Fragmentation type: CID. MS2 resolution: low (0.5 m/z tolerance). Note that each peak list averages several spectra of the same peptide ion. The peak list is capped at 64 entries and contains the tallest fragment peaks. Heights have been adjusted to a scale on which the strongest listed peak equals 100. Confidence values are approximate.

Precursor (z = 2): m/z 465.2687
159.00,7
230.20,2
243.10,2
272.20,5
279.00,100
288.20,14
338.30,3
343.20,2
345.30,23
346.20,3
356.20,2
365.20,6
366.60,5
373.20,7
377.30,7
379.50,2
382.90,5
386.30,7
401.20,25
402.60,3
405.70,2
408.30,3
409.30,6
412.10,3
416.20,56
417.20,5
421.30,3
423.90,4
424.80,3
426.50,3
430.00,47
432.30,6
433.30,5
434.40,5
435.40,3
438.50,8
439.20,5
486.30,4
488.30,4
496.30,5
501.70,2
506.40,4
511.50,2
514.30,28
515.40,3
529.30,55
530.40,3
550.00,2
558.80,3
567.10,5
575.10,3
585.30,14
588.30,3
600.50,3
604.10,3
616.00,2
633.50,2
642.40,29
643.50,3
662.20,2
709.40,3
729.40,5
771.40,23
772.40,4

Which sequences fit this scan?
SAEIIAPTK 99%

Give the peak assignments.
345.30 = y3 | 416.20 = y4 | 529.30 = y5 | 642.40 = y6 | 771.40 = y7 | 159.00 = b2 | 288.20 = b3 | 401.20 = b4 | 514.30 = b5 | 585.30 = b6 | 496.30 = b5-H2O | 417.20 = y4 isotope | 515.40 = b5 isotope | 530.40 = y5 isotope | 643.50 = y6 isotope | 772.40 = y7 isotope

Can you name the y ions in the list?
y3, y4, y5, y6 and y7.